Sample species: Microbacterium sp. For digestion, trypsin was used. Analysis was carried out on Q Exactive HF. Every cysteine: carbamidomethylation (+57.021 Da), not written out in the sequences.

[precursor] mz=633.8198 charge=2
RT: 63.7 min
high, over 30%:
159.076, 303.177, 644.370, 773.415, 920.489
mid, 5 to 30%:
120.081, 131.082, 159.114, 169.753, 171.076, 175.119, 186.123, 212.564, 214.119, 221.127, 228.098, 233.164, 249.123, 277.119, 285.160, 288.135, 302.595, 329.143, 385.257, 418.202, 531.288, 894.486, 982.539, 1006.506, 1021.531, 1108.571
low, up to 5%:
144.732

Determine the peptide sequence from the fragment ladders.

Precursor record: m/z 633.8198 | charge 2+ | neutral mass 1265.625 Da.

Beginning at water plus a proton (19.018), read the y ions from the C-terminus:
y1 175.119: +156.101 = R
y2 303.177: +128.058 = Q
y3 418.202: +115.025 = D
y4 531.288: +113.086 = L/I
y5 644.370: +113.082 = L/I
y6 773.415: +129.045 = E
y7 920.489: +147.074 = F
y8 1021.531: +101.042 = T
y9 1108.571: +87.040 = S
Subtracting the last y ion from MH+: 158.06 = a gap (could be A + S, or G + T, in either order)

The steps fix (158.06 Da)STFELLDQR, where a mass stands for residues that they leave open. L stands for leucine or isoleucine, which have the same mass.

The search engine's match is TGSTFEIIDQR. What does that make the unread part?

Gap 158.06 -> TG (158.069)
Calculated mass 1265.625 Da; observed 1265.625 Da.

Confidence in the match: very strong
Identified fragments: y1 (175.119) | y2 (303.177) | y3 (418.202) | y4 (531.288) | y5 (644.370) | y6 (773.415) | y7 (920.489) | y8 (1021.531) | y9 (1108.571) | b2 (159.076) | b3-H2O (228.098) | b4-H2O (329.143) | a2 (131.082) | TF-CO internal (221.127) | TF internal (249.123) | FE internal (277.119) | imm(F) (120.081)